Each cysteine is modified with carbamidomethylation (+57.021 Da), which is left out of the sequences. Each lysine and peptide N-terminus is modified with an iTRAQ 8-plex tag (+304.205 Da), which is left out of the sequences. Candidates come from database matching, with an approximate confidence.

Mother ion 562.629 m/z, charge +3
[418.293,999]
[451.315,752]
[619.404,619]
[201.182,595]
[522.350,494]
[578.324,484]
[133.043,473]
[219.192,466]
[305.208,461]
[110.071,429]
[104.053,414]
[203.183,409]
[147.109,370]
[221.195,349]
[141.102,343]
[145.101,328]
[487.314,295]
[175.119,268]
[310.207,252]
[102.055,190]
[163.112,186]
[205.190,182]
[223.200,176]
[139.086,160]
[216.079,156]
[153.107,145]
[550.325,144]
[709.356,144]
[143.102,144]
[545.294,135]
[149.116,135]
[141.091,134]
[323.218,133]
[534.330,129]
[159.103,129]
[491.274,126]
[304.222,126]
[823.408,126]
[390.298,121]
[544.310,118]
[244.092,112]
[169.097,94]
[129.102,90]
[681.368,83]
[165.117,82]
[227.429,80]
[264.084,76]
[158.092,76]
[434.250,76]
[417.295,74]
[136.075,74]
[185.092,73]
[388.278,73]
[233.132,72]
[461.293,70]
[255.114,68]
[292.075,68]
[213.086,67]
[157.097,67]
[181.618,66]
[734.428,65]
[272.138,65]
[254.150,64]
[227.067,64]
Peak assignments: 451.315: y1, 522.350: y2, 619.404: y3, 310.207: y3^2+, 734.428: y4, 418.293: b1, 578.324: b2, 709.356: b3, 823.408: b4, 390.298: a1, 550.325: a2, 681.368: a3, 102.055: imm. E, 104.053: imm. M, 133.043: imm. C(cam), 305.208: tag ion
Proposed peptide: ICMNEDPAK
How sure: near certain, 99%
Competing matches: none close
Theoretical neutral mass: 1684.8738 Da | Bonds covered: 8 of 8 | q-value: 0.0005 | Organism: Capra hircus | Precursor neutral mass: 1684.865 Da | Order not shown by the fragments: none

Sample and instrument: Taxonomy: Capra hircus. Sample conditions: strain: Anhui white goat; material: ovary; itraq mix: prepubertal and pubertal ovaries. The digestion used trypsin. The instrument in this experiment was Q Exactive HF.